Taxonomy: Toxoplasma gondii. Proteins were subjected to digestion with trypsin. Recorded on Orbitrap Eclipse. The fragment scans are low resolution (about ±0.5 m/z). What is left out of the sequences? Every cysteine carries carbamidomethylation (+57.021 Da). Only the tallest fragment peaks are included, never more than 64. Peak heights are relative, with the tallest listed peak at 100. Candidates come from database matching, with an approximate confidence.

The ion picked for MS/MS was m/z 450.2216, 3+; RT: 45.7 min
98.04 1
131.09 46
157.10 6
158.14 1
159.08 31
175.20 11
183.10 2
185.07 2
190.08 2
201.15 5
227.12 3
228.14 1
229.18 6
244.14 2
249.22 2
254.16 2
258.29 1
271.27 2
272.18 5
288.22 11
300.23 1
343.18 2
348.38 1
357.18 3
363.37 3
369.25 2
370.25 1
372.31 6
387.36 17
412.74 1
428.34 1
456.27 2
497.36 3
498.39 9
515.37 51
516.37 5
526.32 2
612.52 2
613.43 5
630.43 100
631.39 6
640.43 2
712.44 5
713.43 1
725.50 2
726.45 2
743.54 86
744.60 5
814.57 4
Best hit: RSQNCAEDVIR picked at isotope +1
Assignment confidence: likely
Alternative assignments: SPSPSSTVSAWSR, unlikely
The fragments do not clearly separate these candidates.
Neutral mass: 1347.643 Da (M+1 peak)
Matched peaks, taking the likeliest candidate:
* 157.10 = y1-H2O
* 175.20 = y1
* 227.12 = b2-NH3
* 244.14 = b2
* 271.27 = y2-NH3
* 288.22 = y2
* 372.31 = b3
* 387.36 = y3
* 613.43 = y5-H2O